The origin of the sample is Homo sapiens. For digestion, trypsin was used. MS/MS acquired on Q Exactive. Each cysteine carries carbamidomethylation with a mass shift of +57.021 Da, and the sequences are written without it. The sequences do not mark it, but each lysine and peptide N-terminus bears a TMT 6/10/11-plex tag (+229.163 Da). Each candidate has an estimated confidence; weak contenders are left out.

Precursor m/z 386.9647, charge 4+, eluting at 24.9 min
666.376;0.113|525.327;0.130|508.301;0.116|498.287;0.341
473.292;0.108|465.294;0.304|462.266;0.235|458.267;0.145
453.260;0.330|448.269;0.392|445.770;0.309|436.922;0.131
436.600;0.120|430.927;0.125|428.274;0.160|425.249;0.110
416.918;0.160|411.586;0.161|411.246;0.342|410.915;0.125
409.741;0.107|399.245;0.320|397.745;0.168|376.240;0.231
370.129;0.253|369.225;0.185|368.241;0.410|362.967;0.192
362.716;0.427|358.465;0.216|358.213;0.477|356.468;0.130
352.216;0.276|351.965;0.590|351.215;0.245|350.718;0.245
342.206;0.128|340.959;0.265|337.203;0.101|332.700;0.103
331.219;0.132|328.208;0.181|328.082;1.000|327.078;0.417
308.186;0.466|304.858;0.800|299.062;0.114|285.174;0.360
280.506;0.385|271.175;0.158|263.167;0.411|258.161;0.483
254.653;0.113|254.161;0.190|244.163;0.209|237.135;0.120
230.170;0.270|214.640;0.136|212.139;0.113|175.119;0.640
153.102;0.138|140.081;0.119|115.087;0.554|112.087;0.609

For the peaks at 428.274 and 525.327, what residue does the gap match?
That is a gap of 97.053, so it matches proline (P) (residue mass 97.053).

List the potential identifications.
ERPART[Phospho]PPRR
Match confidence: high

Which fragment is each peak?
112.087 (immonium R-NH3); 175.119 (y1); 214.640 (y3²⁺); 230.170 (cleaved tag); 254.653 (y4-NH3²⁺); 258.161 (b2²⁺); 263.167 (y4²⁺); 280.506 (b5³⁺); 331.219 (y2); 342.206 (b4²⁺); 351.215 (int PPR); 411.246 (y3-NH3); 428.274 (y3); 498.287 (b2-NH3); 508.301 (y4-NH3); 525.327 (y4); 666.376 (b4-NH3)

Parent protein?
Zinc finger CCCH domain-containing protein 18 (ZC3H18, Q86VM9), residues 672 to 681.